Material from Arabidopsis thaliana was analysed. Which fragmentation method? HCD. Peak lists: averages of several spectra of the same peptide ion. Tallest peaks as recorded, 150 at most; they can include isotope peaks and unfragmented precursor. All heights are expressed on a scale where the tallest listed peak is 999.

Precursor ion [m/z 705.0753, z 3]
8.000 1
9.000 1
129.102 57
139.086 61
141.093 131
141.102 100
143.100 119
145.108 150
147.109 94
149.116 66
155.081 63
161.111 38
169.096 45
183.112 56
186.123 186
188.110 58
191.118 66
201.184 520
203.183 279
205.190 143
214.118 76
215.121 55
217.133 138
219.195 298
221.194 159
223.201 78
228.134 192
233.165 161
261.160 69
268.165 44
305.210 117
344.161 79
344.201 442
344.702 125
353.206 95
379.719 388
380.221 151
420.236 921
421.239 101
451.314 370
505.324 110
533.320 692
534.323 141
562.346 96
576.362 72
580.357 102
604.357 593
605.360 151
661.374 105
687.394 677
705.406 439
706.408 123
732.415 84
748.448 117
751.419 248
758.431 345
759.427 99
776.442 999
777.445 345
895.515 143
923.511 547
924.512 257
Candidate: (+304.21)-DLATAFLNVLGNEK(+304.21)
Certainty: secure, 99%
Lower-ranked matches: nothing close
Modified residues: an iTRAQ 8-plex tag on the N-terminus and an iTRAQ 8-plex tag on K14
Calculated mass: 2112.2040 Da
Share of listed intensity explained: 62%
Bonds covered: 8 of 13
Species: Arabidopsis thaliana
Residues the ladder does not order: T4-A5, L7-L10, G11-N12
Fragment matches: y1 at 451.31 | y2 at 580.36 | y4 at 751.42 | b1 at 420.24 | b2 at 533.32 | b3 at 604.36 | b5 at 776.44 | b6 at 923.51 | y2-H2O at 562.35 | b4-H2O at 687.39 | b5-H2O at 758.43 | a2 at 505.32 | a3 at 576.36 | a5 at 748.45 | a6 at 895.52 | internal NV-CO at 186.12 | internal NV at 214.12 | internal LN at 228.13 | internal FL-CO at 233.17 | internal FL at 261.16 | tag ion at 305.21 | b1 isotope at 421.24 | b2 isotope at 534.32 | b3 isotope at 605.36 | b5-H2O isotope at 759.43 | b5 isotope at 777.45 | b6 isotope at 924.51